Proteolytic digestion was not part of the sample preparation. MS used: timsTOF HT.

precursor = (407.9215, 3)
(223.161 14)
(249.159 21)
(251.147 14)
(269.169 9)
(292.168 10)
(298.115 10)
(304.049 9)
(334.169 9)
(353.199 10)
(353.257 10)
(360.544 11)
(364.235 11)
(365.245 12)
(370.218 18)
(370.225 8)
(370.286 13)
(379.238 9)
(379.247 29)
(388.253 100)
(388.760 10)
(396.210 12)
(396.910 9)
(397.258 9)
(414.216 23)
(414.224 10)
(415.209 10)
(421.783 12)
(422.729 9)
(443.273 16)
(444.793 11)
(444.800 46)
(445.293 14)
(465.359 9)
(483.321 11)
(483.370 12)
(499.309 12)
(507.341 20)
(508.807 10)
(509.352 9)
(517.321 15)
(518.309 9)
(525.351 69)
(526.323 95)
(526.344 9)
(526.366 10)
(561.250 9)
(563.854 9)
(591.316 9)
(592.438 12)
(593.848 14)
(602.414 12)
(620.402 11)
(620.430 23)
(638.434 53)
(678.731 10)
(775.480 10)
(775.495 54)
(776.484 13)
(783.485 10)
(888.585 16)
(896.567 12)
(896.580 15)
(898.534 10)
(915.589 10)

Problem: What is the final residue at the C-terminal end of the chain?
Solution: That is histidine (H).

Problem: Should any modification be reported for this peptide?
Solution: No modification to report.

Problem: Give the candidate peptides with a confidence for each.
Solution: GIYLHLKKLH (99%)

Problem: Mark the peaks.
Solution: {"y3": 397.258, "y4": 525.351, "y5": 638.434, "y6": 775.495, "y6++": 388.253, "y7": 888.585, "y7++": 444.793, "y8++": 526.323, "b3": 334.169, "y3-H2O": 379.247, "y4-H2O": 507.341, "int LHL": 364.235, "int YLH": 414.216, "int LKKL": 483.370}

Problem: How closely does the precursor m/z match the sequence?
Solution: Since the calculated m/z is 407.9204, the error works out to +2.7 ppm.

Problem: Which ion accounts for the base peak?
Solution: The signal at m/z 388.253 is annotated y6++: the last 6 residues (HLKKLH), charge 2+.

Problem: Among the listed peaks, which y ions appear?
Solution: y3, y4, y5, y6, y7 and y8.